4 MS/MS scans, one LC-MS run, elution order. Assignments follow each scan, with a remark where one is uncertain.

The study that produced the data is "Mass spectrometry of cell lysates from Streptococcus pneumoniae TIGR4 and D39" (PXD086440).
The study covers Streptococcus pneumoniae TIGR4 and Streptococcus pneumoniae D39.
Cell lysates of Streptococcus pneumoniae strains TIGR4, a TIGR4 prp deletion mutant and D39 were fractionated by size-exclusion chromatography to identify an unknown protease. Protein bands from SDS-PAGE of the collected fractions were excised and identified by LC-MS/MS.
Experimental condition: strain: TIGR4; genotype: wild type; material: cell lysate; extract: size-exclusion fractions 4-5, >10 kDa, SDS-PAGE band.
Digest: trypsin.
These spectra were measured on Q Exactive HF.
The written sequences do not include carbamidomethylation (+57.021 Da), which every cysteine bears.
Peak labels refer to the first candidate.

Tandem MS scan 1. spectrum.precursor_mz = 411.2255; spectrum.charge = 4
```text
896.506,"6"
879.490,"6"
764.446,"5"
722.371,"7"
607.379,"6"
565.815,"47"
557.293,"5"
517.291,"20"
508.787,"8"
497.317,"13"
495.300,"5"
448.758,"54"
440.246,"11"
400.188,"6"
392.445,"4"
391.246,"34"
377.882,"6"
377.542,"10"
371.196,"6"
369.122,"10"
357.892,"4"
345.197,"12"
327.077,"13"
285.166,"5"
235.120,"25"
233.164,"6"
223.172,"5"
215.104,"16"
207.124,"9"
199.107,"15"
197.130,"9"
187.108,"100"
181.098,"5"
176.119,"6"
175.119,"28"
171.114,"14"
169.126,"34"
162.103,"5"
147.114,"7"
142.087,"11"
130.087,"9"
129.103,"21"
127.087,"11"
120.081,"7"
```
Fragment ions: y1 (175.119), y4 (497.317), y7++ (391.246), y8 (896.506), y8++ (448.758), y9++ (517.291), y9+++ (345.197), y10++ (565.815), y10+++ (377.542), b2 (215.104), y7-NH3 (764.446), y8-NH3 (879.490), y8-NH3++ (440.246), y10-NH3++ (557.293), a2 (187.108), int(TP-CO) (171.114), int(TP-H2O) (181.098), int(PV) (197.130), int(TP) (199.107), int(PH-CO) (207.124), int(PH) (235.120), int(GAR) (285.166)
Best match: DVTPVPHN[Deamidated]GARPPKR
Match confidence: high, 99%
Order taken from the database: D1-V2, T3-V5, G9-R11, P12-K14

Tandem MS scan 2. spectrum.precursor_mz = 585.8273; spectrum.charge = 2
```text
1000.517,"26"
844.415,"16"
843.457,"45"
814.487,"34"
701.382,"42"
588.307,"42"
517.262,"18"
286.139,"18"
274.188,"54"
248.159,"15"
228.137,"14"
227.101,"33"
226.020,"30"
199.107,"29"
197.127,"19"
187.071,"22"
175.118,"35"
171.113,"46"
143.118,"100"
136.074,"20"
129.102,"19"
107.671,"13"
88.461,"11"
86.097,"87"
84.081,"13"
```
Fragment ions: y1 (175.118), y2 (274.188), y5 (588.307), y6 (701.382), y7 (814.487), b2 (171.113), b3 (228.137), a2 (143.118), int(GE) (187.071), int(VGE) (286.139), Imm-L/I (86.097)
Best match: AVGELLANQ[Deamidated]VR
Match confidence: low, 60%
Next best: AVGELLAN[Deamidated]QVR [low, 40%]

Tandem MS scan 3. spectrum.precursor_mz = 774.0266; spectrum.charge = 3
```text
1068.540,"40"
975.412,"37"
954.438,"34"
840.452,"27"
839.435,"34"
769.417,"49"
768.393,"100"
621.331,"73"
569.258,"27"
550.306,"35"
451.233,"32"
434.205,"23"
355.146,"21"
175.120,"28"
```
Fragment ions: y1 (175.120), y3 (451.233), y4 (550.306), y5 (621.331), y6 (768.393), y7 (839.435), b9 (975.412), y3-NH3 (434.205)
Best match: AGVDMEKEDYLNDAFAVFER at M+1
Match confidence: fairly high, 90%
Order taken from the database: A1-D9, Y10-D13, F18-E19

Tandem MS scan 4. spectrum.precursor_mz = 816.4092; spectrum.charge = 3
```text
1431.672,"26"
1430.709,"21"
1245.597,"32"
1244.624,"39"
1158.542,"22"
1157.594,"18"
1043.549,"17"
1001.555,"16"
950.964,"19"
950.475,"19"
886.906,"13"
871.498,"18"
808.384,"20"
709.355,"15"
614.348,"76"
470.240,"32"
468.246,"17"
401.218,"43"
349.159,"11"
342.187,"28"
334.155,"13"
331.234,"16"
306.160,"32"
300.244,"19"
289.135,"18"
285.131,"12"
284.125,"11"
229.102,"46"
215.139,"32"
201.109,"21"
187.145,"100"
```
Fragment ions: y3 (331.234), y6 (614.348), y8 (871.498), y10 (1043.549), y11 (1157.594), y12 (1244.624), y14 (1430.709), y18++ (950.475), b2 (215.139), b3 (401.218), a2 (187.145), int(PM) (229.102), int(PAD) (284.125), int(WF-CO) (306.160), int(WF) (334.155), int(PML) (342.187), int(PADAL) (468.246), int(PMLQ) (470.240)
Best match: TLWFPMLQSVSNGDEKPADALK
Match confidence: fairly high, 90%
Order taken from the database: T1-L2, P5-Q8, S9-V10, G13-D14, E15-K16, P17-D19, A20-K22